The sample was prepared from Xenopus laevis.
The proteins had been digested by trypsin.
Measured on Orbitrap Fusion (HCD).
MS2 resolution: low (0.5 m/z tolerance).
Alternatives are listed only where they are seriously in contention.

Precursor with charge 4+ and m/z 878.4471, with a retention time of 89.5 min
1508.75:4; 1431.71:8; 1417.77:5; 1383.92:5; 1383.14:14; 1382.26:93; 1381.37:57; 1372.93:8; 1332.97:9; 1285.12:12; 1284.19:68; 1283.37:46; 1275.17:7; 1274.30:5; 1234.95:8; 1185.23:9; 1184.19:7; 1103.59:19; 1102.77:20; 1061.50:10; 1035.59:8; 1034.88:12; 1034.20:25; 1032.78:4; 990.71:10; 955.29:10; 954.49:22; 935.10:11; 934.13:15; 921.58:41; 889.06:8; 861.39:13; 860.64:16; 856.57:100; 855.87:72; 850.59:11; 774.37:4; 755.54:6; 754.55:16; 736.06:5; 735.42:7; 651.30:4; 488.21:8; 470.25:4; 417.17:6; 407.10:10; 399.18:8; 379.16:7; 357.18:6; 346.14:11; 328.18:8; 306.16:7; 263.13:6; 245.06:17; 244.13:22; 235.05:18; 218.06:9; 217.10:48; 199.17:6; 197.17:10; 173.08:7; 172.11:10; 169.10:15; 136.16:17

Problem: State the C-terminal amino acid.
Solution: Arginine (R)

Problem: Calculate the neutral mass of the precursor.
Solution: That works out to 3509.759 Da: (m/z − 1.00728) × 4.

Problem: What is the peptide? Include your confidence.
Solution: {"MITAAYVPVPTYHSLFPDSMTSTQPLFPSRR": "99%"}

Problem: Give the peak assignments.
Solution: 136.16 imm(Y), 217.10 a2, 328.18 b3-H2O, 346.14 b3, 399.18 b4-H2O, 417.17 b4, 470.25 b5-H2O, 488.21 b5, 651.30 b6, 735.42 y19+++, 754.55 y13++, 855.87 y22+++, 860.64 y15++, 889.06 y23+++, 921.58 y24+++, 934.13 y16++, 954.49 y25+++, 990.71 y17++, 1034.20 y18++, 1102.77 y19++ or b20-H2O++, 1184.19 y20++, 1234.95 y21++, 1274.30 y22-H2O++, 1283.37 y22++, 1332.97 y23++, 1381.37 y24++